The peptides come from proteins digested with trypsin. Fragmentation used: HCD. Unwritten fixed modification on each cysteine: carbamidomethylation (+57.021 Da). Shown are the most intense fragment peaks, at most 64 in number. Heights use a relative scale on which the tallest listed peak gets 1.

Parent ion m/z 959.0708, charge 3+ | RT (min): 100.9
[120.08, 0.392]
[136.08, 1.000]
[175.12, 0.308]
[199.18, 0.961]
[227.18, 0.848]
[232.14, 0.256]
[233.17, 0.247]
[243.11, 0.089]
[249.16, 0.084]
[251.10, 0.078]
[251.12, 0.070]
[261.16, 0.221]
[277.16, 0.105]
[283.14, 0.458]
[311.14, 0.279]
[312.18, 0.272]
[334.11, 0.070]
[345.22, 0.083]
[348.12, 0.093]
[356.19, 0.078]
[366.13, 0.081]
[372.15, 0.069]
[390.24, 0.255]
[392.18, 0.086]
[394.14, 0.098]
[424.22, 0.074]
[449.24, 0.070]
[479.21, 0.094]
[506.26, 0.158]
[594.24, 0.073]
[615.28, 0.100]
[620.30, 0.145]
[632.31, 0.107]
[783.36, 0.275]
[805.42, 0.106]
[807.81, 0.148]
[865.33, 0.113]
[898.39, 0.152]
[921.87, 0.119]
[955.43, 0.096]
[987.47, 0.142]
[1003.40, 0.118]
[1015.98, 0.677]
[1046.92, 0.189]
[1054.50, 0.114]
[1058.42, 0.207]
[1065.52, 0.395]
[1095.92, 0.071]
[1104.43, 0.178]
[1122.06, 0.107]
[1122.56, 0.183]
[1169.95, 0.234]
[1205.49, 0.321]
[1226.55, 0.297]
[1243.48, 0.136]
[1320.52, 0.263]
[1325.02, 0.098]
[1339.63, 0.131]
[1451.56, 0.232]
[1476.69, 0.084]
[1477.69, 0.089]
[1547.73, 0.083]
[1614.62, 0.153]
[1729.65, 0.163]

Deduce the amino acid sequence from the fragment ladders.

Neutral mass 2874.191 Da (precursor m/z 959.0708, 3+).

y-ion series, C-terminus onward, starting at 19.018 (water plus a proton):
y1 175.12: +156.10 = R
y2 312.18: +137.06 = H
y3 449.24: +137.06 = H
y4 506.26: +57.02 = G
y5 620.30: +114.04 = N
y7 898.39: +278.09 = a gap consistent with D + Y, or F + M, or M + M(+15.99)
y8 1058.42: +160.03 = C(+57.02)
y9 1205.49: +147.07 = F
y10 1320.52: +115.03 = D
y11 1451.56: +131.04 = M
y12 1614.62: +163.06 = Y
y13 1729.65: +115.03 = D
Going from the last y ion to the whole peptide (MH+): 1145.55 = an unread stretch

b ions: N-terminus first, starting mass one proton (1.007):
b2 227.18: +226.17 = perhaps L/I + L/I
b3 390.24: +163.06 = Y

Across the two ladders, b 390.24 to the complement of y 1729.65: 756.32 = an unread stretch

The steps fix [226.17]Y[756.32]DYMDFC[278.09]NGHHR, where a mass stands for residues that they leave open.

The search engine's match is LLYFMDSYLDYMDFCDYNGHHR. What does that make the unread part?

226.17 = LL (calculated 226.168)
756.32 = FMDSYL (calculated 756.315)
278.09 = DY (calculated 278.090)
Peptide mass: 2874.188 Da (calculated).

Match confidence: high, 99%
Interpreted peaks: 175.12: y1 | 312.18: y2 | 449.24: y3 | 506.26: y4 | 620.30: y5 | 898.39: y7 | 1058.42: y8 | 1205.49: y9 | 1320.52: y10 | 1451.56: y11 | 1614.62: y12 | 807.81: y12(2+) | 1729.65: y13 | 865.33: y13(2+) | 921.87: y14(2+) | 1003.40: y15(2+) | 1046.92: y16(2+) | 1104.43: y17(2+) | 1169.95: y18(2+) | 1243.48: y19(2+) | 1325.02: y20(2+) | 227.18: b2 | 390.24: b3 | 594.24: y9-H2O(2+) | 1095.92: y17-NH3(2+) | 199.18: a2 | 249.16: int. LY-CO | 251.10: int. SY | 277.16: int. LY | 283.14: int. YF-CO | 311.14: int. YF | 334.11: int. MDS | 348.12: int. DSY-H2O | 366.13: int. DSY | 392.18: int. YLD | 394.14: int. FMD | 424.22: int. LYF | 479.21: int. DSYL | 120.08: F immonium | 136.08: Y immonium
Looks chimeric with: LFENQLVGPESIAHIGDVMFTGTADGR (3+), giving 232.14: y2 | 261.16: b2 | 632.31: b5 | 955.43: y9 | 1054.50: y10 | 1226.55: y12 | 1339.63: y13 | 1476.69: y14 | 1547.73: y15